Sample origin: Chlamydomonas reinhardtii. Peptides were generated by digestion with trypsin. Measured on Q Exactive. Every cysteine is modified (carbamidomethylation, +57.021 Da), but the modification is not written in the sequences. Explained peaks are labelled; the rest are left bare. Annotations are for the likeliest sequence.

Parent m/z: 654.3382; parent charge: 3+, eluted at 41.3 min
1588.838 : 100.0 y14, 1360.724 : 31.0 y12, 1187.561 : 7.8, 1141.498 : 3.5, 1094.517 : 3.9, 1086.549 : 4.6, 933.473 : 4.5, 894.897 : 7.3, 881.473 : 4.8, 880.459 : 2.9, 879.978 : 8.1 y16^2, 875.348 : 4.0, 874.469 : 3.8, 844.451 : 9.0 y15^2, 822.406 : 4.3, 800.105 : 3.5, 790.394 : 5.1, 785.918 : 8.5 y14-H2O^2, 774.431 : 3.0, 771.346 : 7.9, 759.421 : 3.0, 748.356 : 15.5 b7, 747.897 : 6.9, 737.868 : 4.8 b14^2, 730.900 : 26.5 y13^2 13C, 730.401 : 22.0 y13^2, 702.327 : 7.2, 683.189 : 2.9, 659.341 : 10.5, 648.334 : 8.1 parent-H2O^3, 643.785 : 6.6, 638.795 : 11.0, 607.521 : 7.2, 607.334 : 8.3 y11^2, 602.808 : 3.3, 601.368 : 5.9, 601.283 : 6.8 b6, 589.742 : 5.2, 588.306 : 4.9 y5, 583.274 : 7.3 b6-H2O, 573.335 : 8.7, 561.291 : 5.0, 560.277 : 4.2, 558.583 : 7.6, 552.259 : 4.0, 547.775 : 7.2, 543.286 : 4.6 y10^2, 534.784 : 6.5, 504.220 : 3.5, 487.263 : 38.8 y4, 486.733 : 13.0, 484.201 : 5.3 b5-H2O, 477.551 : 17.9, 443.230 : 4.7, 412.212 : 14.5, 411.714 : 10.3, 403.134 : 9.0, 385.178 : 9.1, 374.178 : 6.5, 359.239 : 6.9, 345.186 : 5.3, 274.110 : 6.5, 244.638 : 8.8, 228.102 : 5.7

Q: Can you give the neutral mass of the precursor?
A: Neutral mass = 3 × (m/z − 1.00728) = 1959.993 Da.

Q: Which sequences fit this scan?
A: SDAVEVFKPETGLTPTNR
Confidence: 0.99

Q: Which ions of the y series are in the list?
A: y4, y5, y10, y11, y12, y13, y14, y15 and y16.

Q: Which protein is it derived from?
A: Cytochrome b-c1 complex subunit Rieske, mitochondrial (risp, Q8HEB4), residues 56 to 73 (shared; other genes: 1).